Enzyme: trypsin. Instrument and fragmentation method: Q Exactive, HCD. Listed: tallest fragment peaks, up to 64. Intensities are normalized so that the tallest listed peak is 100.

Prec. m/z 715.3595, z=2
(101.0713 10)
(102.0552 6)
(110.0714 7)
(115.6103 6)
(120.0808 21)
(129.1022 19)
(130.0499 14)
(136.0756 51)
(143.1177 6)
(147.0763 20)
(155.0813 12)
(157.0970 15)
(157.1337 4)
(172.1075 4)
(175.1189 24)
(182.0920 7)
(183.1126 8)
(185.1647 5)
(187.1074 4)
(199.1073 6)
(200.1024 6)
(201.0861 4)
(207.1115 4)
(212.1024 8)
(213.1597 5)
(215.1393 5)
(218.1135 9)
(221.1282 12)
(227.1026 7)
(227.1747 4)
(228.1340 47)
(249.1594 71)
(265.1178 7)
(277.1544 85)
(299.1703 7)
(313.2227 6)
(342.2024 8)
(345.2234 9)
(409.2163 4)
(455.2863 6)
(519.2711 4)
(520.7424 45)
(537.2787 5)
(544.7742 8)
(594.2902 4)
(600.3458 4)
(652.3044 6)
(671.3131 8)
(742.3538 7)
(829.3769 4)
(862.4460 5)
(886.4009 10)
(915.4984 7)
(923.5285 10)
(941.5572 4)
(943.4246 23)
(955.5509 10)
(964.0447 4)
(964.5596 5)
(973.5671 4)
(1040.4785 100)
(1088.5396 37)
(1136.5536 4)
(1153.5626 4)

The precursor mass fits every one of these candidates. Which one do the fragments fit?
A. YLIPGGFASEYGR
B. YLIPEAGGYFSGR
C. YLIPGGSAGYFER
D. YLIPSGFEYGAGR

YLIPGGSAGYFER, listed as C.

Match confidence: very high, 99%
Matched peaks: 102.0552 immonium E, 120.0808 immonium F, 136.0756 immonium Y, 155.0813 int(PG), 175.1189 y1, 212.1024 int(PGG), 227.1747 int(LI), 249.1594 a2, 277.1544 b2, 520.7424 y10^2, 671.3131 y5, 742.3538 y6, 829.3769 y7, 886.4009 y8, 943.4246 y9, 1040.4785 y10, 1153.5626 y11